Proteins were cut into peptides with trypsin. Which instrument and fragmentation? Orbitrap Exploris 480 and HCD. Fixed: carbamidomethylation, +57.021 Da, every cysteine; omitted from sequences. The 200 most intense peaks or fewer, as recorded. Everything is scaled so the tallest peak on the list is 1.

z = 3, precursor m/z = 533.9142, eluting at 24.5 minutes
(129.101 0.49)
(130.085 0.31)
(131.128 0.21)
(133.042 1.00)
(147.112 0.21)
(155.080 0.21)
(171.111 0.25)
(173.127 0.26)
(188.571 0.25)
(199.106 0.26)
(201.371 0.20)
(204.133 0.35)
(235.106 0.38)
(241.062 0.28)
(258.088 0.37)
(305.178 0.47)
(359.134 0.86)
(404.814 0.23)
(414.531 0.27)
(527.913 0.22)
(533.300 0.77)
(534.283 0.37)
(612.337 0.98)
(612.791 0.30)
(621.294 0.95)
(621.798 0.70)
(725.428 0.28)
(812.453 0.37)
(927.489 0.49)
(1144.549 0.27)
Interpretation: CPTPGCN[Deamidated]SLGHLTGK
Est. probability: 98%
Modifications: deamidation on N7; Precursor mass error: +1.7 ppm; Matched intensity: 74%; Bonds covered: 9 of 14; Protein: Histone acetyltransferase KAT7 (KAT7, O95251); Location: 185-199; Neutral mass: 1598.721 Da
Identified fragments:
* 129.101 = y1-H2O+
* 130.085 = y1-NH3+
* 133.042 = a1+
* 147.112 = y1+
* 155.080 = internal PG
* 171.111 = internal LG
* 199.106 = internal PT
* 204.133 = y2+
* 258.088 = b2+
* 305.178 = y3+
* 359.134 = b3+
* 414.531 = y12+++
* 527.913 = prec-H2O+++
* 612.337 = y6+
* 612.791 = y12-NH3++
* 621.294 = y12++
* 621.798 = y12++ 13C
* 725.428 = y7+
* 812.453 = y8+
* 927.489 = y9+